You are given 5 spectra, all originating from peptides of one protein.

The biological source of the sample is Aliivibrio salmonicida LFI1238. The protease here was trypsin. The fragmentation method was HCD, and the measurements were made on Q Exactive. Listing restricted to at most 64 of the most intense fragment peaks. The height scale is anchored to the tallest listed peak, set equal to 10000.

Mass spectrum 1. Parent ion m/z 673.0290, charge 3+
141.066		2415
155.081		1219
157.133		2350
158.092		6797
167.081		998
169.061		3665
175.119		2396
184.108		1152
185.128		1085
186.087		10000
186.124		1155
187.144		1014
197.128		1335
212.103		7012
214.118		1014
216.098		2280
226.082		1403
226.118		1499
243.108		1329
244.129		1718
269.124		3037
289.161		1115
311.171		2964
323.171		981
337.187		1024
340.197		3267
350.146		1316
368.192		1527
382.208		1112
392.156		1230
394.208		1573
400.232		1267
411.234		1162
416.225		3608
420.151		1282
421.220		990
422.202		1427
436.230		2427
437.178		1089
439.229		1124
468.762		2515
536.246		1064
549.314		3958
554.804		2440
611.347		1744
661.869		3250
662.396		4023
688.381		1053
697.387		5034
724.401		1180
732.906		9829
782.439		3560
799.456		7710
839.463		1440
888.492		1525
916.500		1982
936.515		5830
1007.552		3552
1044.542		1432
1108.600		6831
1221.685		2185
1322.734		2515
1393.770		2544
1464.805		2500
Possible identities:
1. NAGPNVAATITAHHLLFNR	99%
Peak labels: y(1) (175.119) | y(2) (289.161) | y(3) (436.230) | y(4) (549.314) | y(5) (662.396) | y(6) (799.456) | y(6)++ (400.232) | y(7) (936.515) | y(7)++ (468.762) | y(8) (1007.552) | y(9) (1108.600) | y(9)++ (554.804) | y(10) (1221.685) | y(10)++ (611.347) | y(11) (1322.734) | y(11)++ (661.869) | y(12) (1393.770) | y(12)++ (697.387) | y(13) (1464.805) | y(13)++ (732.906) | y(14)++ (782.439) | y(15)++ (839.463) | y(17)++ (916.500) | b(2) (186.087) | b(3) (243.108) | y(12)-H2O++ (688.381) | b(2)-NH3 (169.061) | b(3)-NH3 (226.082) | b(5)-NH3 (437.178) | b(6)-NH3 (536.246) | a(2) (158.092) | int GP (155.081) | int PN-CO (184.108) | int NV-CO (186.124) | int PN (212.103) | int NV (214.118) | int AGP (226.118) | int AAT (244.129) | int GPN (269.124) | int PNV (311.171) | int GPNV (368.192) | int PNVA (382.208)

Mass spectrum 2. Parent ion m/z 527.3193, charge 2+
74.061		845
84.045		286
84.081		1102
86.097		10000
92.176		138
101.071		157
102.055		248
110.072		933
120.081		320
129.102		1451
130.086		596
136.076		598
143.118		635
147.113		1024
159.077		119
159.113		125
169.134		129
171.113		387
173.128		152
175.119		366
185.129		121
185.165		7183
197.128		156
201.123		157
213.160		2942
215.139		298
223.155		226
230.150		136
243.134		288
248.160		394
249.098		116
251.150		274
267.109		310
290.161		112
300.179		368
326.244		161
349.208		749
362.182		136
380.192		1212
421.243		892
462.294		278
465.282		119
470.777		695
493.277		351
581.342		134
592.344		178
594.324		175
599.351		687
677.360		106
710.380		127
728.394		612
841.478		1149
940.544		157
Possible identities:
1. IVLEHITTK	99%
Peak labels: y(1) (147.113) | y(2) (248.160) | y(3) (349.208) | y(4) (462.294) | y(5) (599.351) | y(5)++ (300.179) | y(6) (728.394) | y(7) (841.478) | y(7)++ (421.243) | y(8) (940.544) | y(8)++ (470.777) | b(2) (213.160) | b(3) (326.244) | b(5) (592.344) | y(1)-H2O (129.102) | y(1)-NH3 (130.086) | y(2)-H2O (230.150) | y(5)-H2O (581.342) | y(6)-H2O (710.380) | a(2) (185.165) | int IT-H2O (197.128) | int IT (215.139) | int HI-CO (223.155) | int LE (243.134) | int EH-H2O (249.098) | int HI (251.150) | int EH (267.109) | int LEH-H2O (362.182) | int LEH (380.192) | int LEHI (493.277) | imm. T (74.061) | imm. E-H2O (84.045) | imm. K-NH3 (84.081) | imm. L/I (86.097) | imm. E (102.055) | imm. H (110.072)

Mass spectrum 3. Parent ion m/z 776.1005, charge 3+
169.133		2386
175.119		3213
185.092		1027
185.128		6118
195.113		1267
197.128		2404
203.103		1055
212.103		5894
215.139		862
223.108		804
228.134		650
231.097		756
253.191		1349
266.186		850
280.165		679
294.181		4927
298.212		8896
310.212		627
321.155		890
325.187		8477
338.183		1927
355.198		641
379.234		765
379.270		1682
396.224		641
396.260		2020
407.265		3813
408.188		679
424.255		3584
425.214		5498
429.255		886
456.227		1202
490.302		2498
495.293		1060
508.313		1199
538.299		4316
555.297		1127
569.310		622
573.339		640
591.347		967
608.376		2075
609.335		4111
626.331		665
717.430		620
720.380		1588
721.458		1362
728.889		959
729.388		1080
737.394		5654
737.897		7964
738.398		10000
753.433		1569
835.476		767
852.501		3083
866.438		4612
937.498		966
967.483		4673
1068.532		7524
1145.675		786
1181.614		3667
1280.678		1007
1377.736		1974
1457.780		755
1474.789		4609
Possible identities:
1. ALIMPNLVPPVITTEQALSYR	99%
Peak labels: y(1) (175.119) | y(2) (338.183) | y(3) (425.214) | y(4) (538.299) | y(5) (609.335) | y(6) (737.394) | y(7) (866.438) | y(8) (967.483) | y(9) (1068.532) | y(10) (1181.614) | y(11) (1280.678) | y(12) (1377.736) | y(13) (1474.789) | y(13)++ (737.897) | b(2) (185.128) | b(3) (298.212) | b(4) (429.255) | b(7) (753.433) | b(8) (852.501) | b(11) (1145.675) | y(2)-NH3 (321.155) | y(3)-NH3 (408.188) | y(13)-H2O++ (728.889) | y(13)-NH3++ (729.388) | b(8)-NH3 (835.476) | int VP-CO (169.133) | int TT-H2O (185.092) | int PP (195.113) | int VP (197.128) | int TT (203.103) | int PN (212.103) | int IT (215.139) | int NL (228.134) | int TE (231.097) | int VPP (294.181) | int LVP (310.212) | int PNL (325.187) | int LVPP (407.265) | int PNLV (424.255) | int IMPN (456.227) | int PPVIT (508.313) | y(13)++ isotope (738.398)

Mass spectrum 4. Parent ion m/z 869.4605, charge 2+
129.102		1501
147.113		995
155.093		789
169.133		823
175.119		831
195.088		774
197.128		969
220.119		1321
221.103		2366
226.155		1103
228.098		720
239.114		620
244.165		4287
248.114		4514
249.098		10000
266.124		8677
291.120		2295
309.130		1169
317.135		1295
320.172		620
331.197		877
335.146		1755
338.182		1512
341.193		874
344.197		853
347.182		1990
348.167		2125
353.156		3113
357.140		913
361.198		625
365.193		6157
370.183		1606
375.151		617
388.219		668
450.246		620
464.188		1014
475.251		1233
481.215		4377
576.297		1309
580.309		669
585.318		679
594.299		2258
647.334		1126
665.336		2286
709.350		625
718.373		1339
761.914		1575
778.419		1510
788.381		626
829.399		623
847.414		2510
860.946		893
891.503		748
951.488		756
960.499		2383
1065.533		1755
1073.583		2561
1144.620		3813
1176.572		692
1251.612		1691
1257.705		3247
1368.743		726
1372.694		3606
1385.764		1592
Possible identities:
1. NTHQLALIEAATSGSPK	99%
Peak labels: y(1) (147.113) | y(2) (244.165) | y(3) (331.197) | y(4) (388.219) | y(5) (475.251) | y(6) (576.297) | y(7) (647.334) | y(8) (718.373) | y(9) (847.414) | y(10) (960.499) | y(11) (1073.583) | y(12) (1144.620) | y(13) (1257.705) | y(14) (1385.764) | y(15)++ (761.914) | b(3) (353.156) | b(4) (481.215) | b(5) (594.299) | b(6) (665.336) | b(7) (778.419) | b(8) (891.503) | y(1)-H2O (129.102) | y(2)-H2O (226.155) | y(9)-H2O (829.399) | y(14)-NH3 (1368.743) | b(3)-H2O (335.146) | b(4)-NH3 (464.188) | prec-NH3++ (860.946) | int TH-H2O (221.103) | int TH (239.114) | int HQLA (450.246)
Probable co-eluting peptide: QHVPVFVTEDMIGHK (2+, m/z 868.94): b(2) (266.124) | y(3) (341.193) | b(3) (365.193) | y(5) (585.318) | y(10) (1176.572) | y(12) (1372.694)

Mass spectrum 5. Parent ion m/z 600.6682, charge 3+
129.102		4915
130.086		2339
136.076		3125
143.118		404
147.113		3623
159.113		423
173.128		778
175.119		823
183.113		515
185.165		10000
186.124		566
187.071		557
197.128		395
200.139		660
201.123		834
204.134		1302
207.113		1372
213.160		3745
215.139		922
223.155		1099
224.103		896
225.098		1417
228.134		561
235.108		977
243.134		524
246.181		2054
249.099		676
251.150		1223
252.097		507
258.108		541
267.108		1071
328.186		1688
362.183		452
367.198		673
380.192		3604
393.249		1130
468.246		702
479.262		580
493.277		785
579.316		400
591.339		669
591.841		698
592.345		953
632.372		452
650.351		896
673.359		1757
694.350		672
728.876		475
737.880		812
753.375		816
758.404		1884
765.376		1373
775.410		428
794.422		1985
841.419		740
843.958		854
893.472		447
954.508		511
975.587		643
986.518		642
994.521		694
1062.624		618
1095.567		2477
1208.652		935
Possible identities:
1. IVLEHITTKDAADFVK	99%
Peak labels: y(1) (147.113) | y(2) (246.181) | y(3) (393.249) | y(3)++ (197.128) | y(5) (579.316) | y(6) (650.351) | y(7) (765.376) | y(8) (893.472) | y(9) (994.521) | y(10) (1095.567) | y(11) (1208.652) | y(12)++ (673.359) | y(13)++ (737.880) | y(14)++ (794.422) | y(15)++ (843.958) | b(2) (213.160) | b(5) (592.345) | y(1)-H2O (129.102) | y(1)-NH3 (130.086) | y(13)-H2O++ (728.876) | a(2) (185.165) | int DA (187.071) | int IT (215.139) | int HI-CO (223.155) | int LE (243.134) | int EH-H2O (249.099) | int HI (251.150) | int DAA (258.108) | int EH (267.108) | int LEH-H2O (362.183) | int LEH (380.192) | int VLEH (479.262) | int LEHI (493.277)

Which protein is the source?
Dihydroorotase (pyrC, B6ER91).

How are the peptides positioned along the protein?
ALIMPNLVPPVITTEQALSYR (36-56), IVLEHITTK (169-177), IVLEHITTKDAADFVK (169-184), NAGPNVAATITAHHLLFNR (185-203), NTHQLALIEAATSGSPK (224-240).

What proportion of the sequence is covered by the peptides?
21% (73 of 342 residues).